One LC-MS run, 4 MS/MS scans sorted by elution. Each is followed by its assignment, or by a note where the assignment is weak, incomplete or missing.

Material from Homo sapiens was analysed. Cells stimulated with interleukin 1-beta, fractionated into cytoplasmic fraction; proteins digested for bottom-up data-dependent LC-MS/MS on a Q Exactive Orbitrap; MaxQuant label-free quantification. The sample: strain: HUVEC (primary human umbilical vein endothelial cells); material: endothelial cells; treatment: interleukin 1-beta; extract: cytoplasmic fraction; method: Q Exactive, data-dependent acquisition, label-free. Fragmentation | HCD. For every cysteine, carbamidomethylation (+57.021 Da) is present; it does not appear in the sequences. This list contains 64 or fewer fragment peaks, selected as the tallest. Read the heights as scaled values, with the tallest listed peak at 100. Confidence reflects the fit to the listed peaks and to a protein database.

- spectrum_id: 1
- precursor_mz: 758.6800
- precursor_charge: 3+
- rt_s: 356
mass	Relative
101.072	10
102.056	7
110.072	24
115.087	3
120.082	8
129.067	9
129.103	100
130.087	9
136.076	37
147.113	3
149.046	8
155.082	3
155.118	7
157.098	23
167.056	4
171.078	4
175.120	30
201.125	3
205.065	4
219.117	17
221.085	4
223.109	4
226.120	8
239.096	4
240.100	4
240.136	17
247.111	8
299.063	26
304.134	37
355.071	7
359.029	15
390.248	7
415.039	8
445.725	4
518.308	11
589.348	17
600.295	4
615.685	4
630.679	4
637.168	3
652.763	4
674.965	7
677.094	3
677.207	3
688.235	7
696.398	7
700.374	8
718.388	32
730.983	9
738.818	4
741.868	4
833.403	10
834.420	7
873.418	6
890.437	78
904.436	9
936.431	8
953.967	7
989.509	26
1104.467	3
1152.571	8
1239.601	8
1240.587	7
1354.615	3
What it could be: {"VM[+15.9949]VGMGQKDCYVGDEAQSKR": "98%"}
Chemical formula: C92H152N28O33S3 | Theoretical neutral mass: 2273.0239 Da | Order not shown by the fragments: V1-M2, V3-G4, M5-C10, G13-D14, S18-K19
Labelled peaks: y1+ at 175.12, y3+ at 390.25, y4+ at 518.31, y5+ at 589.35, y6+ at 718.39, y8+ at 890.44, y8++ at 445.73, y9+ at 989.51, y10+ at 1152.57, y16++ at 936.43, b2+ at 247.11, y6-H2O+ at 700.37, y8-NH3+ at 873.42, b10-H2O+ at 1104.47, a2+ at 219.12, int. VG-CO at 129.10, int. VG at 157.10, int. M[+15.9949]VG at 304.13, immonium Q at 101.07, immonium E at 102.06, immonium Y at 136.08

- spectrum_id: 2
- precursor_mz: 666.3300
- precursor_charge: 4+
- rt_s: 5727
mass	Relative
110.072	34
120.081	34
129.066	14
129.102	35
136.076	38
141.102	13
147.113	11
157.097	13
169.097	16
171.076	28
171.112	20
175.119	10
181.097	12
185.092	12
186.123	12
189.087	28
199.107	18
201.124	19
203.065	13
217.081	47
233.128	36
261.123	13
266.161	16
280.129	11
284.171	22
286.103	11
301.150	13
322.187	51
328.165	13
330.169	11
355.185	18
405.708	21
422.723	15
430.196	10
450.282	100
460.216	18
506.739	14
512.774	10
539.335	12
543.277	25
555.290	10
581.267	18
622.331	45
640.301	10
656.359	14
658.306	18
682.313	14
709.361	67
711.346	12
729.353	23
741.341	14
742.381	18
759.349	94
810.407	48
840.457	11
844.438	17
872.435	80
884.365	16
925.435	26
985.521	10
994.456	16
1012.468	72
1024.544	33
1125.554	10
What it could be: {"[+43.0058]-KEMYKTDLEKDIISDTSGDFRK": "90%"}
Chemical formula: C114H184N30O41S | Theoretical neutral mass: 2661.2956 Da | Order not shown by the fragments: K1-E2, M3-I12, G18-D19, F20-R21
Labelled peaks: y1+ at 147.11, y3+ at 450.28, y5+ at 622.33, y6+ at 709.36, y6++ at 355.19, y7+ at 810.41, y7++ at 405.71, y8+ at 925.44, y9+ at 1012.47, y9++ at 506.74, y10+ at 1125.55, b2+ at 301.15, y1-H2O+ at 129.10, y9-H2O+ at 994.46, immonium F at 120.08, immonium Y at 136.08

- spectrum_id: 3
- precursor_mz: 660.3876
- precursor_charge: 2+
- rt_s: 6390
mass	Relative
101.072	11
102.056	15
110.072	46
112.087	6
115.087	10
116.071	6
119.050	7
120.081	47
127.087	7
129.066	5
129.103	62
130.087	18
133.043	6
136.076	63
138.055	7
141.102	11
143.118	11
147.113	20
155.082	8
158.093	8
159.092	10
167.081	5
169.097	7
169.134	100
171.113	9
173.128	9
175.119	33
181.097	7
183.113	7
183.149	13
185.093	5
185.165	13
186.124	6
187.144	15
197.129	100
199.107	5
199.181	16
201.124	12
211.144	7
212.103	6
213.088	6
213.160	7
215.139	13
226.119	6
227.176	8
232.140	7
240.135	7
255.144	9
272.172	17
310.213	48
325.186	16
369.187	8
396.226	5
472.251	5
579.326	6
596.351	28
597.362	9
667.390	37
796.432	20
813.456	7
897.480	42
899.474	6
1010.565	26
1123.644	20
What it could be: {"PVLLTEAPLNPR": "99%"}
Chemical formula: C60H102N16O17 | Theoretical neutral mass: 1318.7609 Da | Order not shown by the fragments: P1-V2, P8-N10
Labelled peaks: y1+ at 175.12, y2+ at 272.17, y5+ at 596.35, y6+ at 667.39, y7+ at 796.43, y8+ at 897.48, y9+ at 1010.57, y10+ at 1123.64, b2+ at 197.13, b3+ at 310.21, y1-NH3+ at 158.09, y2-NH3+ at 255.14, y3-NH3+ at 369.19, y5-NH3+ at 579.33, a2+ at 169.13, int. AP-CO at 141.10, int. AP at 169.10, int. PL-CO at 183.15, int. VL-CO at 185.17, int. LT-CO at 187.14, int. LL-CO at 199.18, int. PL at 211.14, int. NP at 212.10, int. VL at 213.16, int. LT at 215.14, int. LL at 227.18, int. PLN at 325.19, int. APLN at 396.23, immonium E at 102.06, immonium R-NH3 at 112.09

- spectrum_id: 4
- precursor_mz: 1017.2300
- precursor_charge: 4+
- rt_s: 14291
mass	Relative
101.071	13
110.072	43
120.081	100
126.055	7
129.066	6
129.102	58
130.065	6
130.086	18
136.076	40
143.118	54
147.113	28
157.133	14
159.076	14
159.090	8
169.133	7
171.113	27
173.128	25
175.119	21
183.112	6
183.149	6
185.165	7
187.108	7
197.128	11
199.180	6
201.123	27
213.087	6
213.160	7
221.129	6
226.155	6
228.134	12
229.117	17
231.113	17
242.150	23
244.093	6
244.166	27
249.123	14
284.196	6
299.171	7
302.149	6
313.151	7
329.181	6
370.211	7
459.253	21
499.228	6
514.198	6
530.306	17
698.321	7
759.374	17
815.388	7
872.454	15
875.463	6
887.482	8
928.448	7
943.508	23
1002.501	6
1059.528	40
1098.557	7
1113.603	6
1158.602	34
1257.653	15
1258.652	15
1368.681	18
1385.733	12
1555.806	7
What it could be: {"[+42.0106]-SIEDPFDQDDWATWTSFLSGVNIQIVGDDLTVTNPK": "60%"}
Labelled peaks: y1+ at 147.11, y2+ at 244.17, y4+ at 459.25, y8+ at 887.48, y9+ at 1002.50, y10+ at 1059.53, y11+ at 1158.60, y1-H2O+ at 129.10, y1-NH3+ at 130.09, y2-H2O+ at 226.16, y4-H2O++ at 221.13, int. TNP at 313.15, immonium Q at 101.07, immonium F at 120.08, immonium W at 159.09